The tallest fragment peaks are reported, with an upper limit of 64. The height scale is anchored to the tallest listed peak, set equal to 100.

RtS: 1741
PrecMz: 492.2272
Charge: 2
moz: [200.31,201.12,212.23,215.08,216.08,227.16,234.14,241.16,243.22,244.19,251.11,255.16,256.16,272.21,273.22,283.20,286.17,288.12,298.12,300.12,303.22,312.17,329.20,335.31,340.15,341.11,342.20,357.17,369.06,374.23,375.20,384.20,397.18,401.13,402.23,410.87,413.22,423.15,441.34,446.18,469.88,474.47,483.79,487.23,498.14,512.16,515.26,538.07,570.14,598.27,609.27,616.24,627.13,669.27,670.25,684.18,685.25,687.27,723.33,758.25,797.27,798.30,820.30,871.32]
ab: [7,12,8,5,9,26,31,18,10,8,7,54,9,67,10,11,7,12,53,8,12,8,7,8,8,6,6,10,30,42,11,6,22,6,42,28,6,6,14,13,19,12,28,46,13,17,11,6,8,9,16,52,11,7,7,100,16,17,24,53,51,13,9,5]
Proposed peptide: WLGDDYSK
Confidence in the match: 0.99
Modifications: none | Chemical formula: C45H62N10O15 | Calculated mass: 982.4396 Da | Explained intensity: 30% | From protein: L-cystine-binding protein TcyK (tcyK, O34852) | Taxon: Bacillus subtilis | Stretches of unproven order: S7-K8
Annotated peaks:
m/z 216.08: y(2)-H2O
m/z 234.14: y(2)
m/z 272.21: a(2)
m/z 300.12: b(2)
m/z 329.20: a(3)
m/z 357.17: b(3)
m/z 397.18: y(3)
m/z 512.16: y(4)
m/z 627.13: y(5)
m/z 684.18: y(6)
m/z 685.25: y(6) isotope
m/z 797.27: y(7)
m/z 798.30: y(7) isotope

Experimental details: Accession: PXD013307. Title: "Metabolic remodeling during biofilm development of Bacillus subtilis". Material from Bacillus subtilis subsp. subtilis NCIB 3610 = ATCC 6051 = DSM 10 was analysed. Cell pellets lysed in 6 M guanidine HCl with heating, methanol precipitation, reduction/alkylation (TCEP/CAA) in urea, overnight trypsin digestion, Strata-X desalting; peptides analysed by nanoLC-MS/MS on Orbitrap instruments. Recorded for this sample: strain: NCIB 3610; material: pellicle biofilm cells; time: 28 h. The digesting enzyme was trypsin. Ion dissociation was performed by HCD. MS2 resolution: low (0.5 m/z tolerance).